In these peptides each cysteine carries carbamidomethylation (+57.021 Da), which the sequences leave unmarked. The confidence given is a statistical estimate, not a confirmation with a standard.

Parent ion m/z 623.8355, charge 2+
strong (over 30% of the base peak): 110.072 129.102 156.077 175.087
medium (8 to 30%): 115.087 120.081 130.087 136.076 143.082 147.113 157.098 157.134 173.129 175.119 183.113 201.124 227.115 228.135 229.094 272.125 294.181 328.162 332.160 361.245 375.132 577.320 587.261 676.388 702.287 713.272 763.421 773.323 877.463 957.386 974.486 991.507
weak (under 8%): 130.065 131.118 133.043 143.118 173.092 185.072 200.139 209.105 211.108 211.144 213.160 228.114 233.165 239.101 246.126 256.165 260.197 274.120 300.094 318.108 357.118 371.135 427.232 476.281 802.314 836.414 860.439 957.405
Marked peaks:
- y1 +K, 147.113
- y2 +L, 260.197
- y3 +T, 361.245
- y5 +TD, 577.320
- y6 +V, 676.388
- y7 +S, 763.421
- y8 +N, 877.463
- y9 +N, 991.507
- b2 +AA, 143.082
- b3 +I, 256.165
- y1-H2O, 129.102
- y1-NH3, 130.087
- y8-NH3, 860.439
- y9-NH3, 974.486
- a2, 115.087
Match: AAINNSVTDTLK - 99%
Modifications: none
Elemental formula: C52H91N15O20
Theoretical neutral mass: 1245.6565 Da
Precursor error: -0.0 ppm
Intensity explained: 29%
Bonds covered: 9 of 11
Observed mass: 1245.656 Da
Residues whose order the peaks leave open: T8-D9

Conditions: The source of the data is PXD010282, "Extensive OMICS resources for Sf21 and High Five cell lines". Organisms in this study: Spodoptera frugiperda and Trichoplusia ni. Experimental condition: strain: Sf21; material: cells; extract: tryptic peptides, high pH reversed-phase prefractionated; method: MaxQuant Andromeda peak list, HCD FTMS. Enzymatic digestion was performed using trypsin. The peak lists were processed by MaxQuant, which moves fragments of known charge to their 1+ m/z.